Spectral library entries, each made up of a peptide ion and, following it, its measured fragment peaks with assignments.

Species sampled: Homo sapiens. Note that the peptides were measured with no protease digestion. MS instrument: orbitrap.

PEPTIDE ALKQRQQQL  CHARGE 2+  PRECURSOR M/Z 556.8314
{84.081, 4} Imm-K-17
{86.097, 4} Imm-L/I
{101.071, 2} Imm-Q
{104.053, 9}
{110.072, 2}
{129.103, 12}
{130.069, 3}
{136.076, 3}
{157.097, 2}
{157.134, 6} a2
{173.081, 2}
{175.090, 7}
{175.119, 2}
{182.081, 3}
{203.085, 3}
{265.121, 3}
{293.113, 2}
{329.116, 3}
{456.256, 3} y7-17^2+
{482.769, 2} b8-17^2+
{508.286, 3}
{548.311, 7} p-17^2+
{664.347, 1}
{672.378, 2} y5
{766.395, 3}
{783.408, 2} y6-17
{797.439, 3}
{800.440, 6} y6
{853.496, 3} b7
{870.528, 2}
{911.372, 1}
{928.528, 18} y7
{950.478, 5}
{955.120, 4}
{981.558, 5} b8
{1049.546, 2}
{1076.383, 2}
{1078.586, 3}
{1096.589, 14}
{1113.611, 100}
Confidence: very high, 99%

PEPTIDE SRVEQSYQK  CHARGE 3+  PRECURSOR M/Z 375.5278
{60.045, 17} a1
{70.066, 41}
{72.082, 63} Imm-V
{83.626, 12}
{84.045, 73} Imm-E-18
{84.082, 40} Imm-K-17
{86.097, 38}
{91.058, 33}
{93.055, 25}
{101.071, 37} Imm-Q
{102.055, 31} Imm-E
{110.072, 18}
{129.102, 63} y1-18
{136.076, 51} Imm-Y
{143.825, 13}
{144.499, 13}
{201.124, 37}
{227.113, 39} b2-17
{244.141, 46} b2
{251.385, 16}
{258.145, 32} y2-17
{287.008, 39}
{315.214, 12} a3
{343.209, 37} b3
{349.891, 12}
{353.476, 32}
{355.383, 14}
{357.130, 100}
{359.066, 93}
{360.838, 25}
{362.803, 14}
{371.302, 13}
{379.230, 13}
{438.235, 12} y3
{472.251, 27} b4
{525.268, 14} y4
{577.001, 51}
{692.147, 16}
{712.436, 13}
{751.388, 51}
Confidence: very high, 99%

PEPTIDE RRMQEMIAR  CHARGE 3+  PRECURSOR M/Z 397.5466
{84.045, 2} Imm-E-18
{84.082, 1}
{86.097, 5} Imm-L/I
{102.056, 1} Imm-E
{104.054, 2} Imm-M
{110.072, 1}
{120.081, 3}
{129.103, 2}
{136.076, 2}
{167.090, 2}
{173.129, 1}
{175.119, 3} y1
{246.156, 2} y2
{313.210, 1} b2
{331.165, 4}
{359.241, 3} y3
{370.257, 4}
{427.225, 1} b3-17
{490.282, 3} y4
{555.282, 1} b4-17
{619.323, 2} y5
{673.356, 2} a5
{684.324, 1} b5-17
{701.353, 2} b5
{723.427, 1}
{745.421, 1}
{793.423, 2}
{795.495, 8}
{832.392, 3} b6
{917.479, 3} a7
{945.477, 3} b7
{999.525, 1}
{1016.514, 4} b8
{1027.516, 2}
{1034.528, 3} y8
{1131.580, 5}
{1173.594, 6}
{1190.625, 100} p
{1192.622, 3}
Confidence: very high, 99%

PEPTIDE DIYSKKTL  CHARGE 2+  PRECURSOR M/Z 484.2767
{83.676, 6}
{83.687, 7}
{83.694, 6}
{86.097, 13} Imm-L/I
{100.113, 11}
{110.072, 4}
{129.102, 12}
{130.735, 3}
{130.740, 3}
{130.751, 3}
{130.763, 12}
{130.775, 6}
{132.102, 5} y1
{136.076, 21} Imm-Y
{182.081, 5}
{187.071, 4}
{201.124, 100} a2
{229.118, 17} b2
{233.150, 3} y2
{257.197, 3} internal KK
{344.229, 4} internal SKK
{361.217, 3} y6-18^2+
{361.244, 9} y3
{379.198, 5} internal YSK
{431.260, 6}
{432.256, 3}
{475.271, 4} p-18^2+
{475.769, 6}
{486.878, 3}
{489.339, 5} y4
{507.294, 11} internal YSKK
{523.070, 3}
{576.371, 20} y5
{608.340, 9}
{652.341, 4}
{739.435, 88} y6
{836.456, 4} b7
{852.517, 11} y7
{854.454, 12}
{967.544, 70} p
Confidence: very high, 99%